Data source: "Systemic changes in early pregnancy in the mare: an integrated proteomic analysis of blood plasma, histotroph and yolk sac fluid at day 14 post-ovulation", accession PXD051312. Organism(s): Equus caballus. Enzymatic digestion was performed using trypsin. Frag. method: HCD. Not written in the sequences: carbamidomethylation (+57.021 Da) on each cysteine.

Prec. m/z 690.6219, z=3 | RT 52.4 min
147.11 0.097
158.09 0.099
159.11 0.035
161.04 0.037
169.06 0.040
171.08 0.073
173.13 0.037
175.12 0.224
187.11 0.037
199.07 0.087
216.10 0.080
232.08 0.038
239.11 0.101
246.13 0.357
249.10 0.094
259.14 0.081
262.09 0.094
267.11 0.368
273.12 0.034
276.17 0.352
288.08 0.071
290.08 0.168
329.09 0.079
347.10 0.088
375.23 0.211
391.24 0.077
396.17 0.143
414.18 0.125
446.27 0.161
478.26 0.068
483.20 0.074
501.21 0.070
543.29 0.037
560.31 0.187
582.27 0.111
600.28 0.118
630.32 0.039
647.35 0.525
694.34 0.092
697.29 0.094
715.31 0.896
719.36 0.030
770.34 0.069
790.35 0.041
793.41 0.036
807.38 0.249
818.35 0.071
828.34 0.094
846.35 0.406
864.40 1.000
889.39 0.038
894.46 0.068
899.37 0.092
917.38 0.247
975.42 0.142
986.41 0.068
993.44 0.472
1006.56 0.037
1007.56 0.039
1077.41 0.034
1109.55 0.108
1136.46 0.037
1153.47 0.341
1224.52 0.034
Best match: HEFSVDMACEGCSNAVTR (prob. 99%)
Modified residues: only the fixed ones
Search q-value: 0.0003
Protein match: Copper transport protein ATOX1 (A0A9L0RWE3)
Position in protein: 44-61
Neutral mass: 2068.844 Da
Assigned peaks: 158.09 is y1-NH3, 159.11 is int(SV-CO), 175.12 is y1, 187.11 is int(SV), 232.08 is int(AC), 239.11 is a2, 249.10 is b2-H2O, 259.14 is y2-NH3, 262.09 is int(CE-CO), 267.11 is b2, 273.12 is int(SNA), 276.17 is y2, 290.08 is int(CE), 329.09 is int(CEG-H2O), 347.10 is int(CEG), 375.23 is y3, 396.17 is b3-H2O, 414.18 is b3, 446.27 is y4, 483.20 is b4-H2O, 501.21 is b4, 543.29 is y5-NH3, 560.31 is y5, 582.27 is b5-H2O, 600.28 is b5, 630.32 is y6-NH3, 647.35 is y6, 697.29 is b6-H2O, 715.31 is b6, 790.35 is y7-NH3, 807.38 is y7, 818.35 is a7, 828.34 is b7-H2O, 846.35 is b7, 864.40 is y8, 889.39 is a8, 899.37 is b8-H2O, 917.38 is b8, 975.42 is y9-H2O, 993.44 is y9, 1077.41 is b9, 1136.46 is y10-NH3, 1153.47 is y10, 1224.52 is y11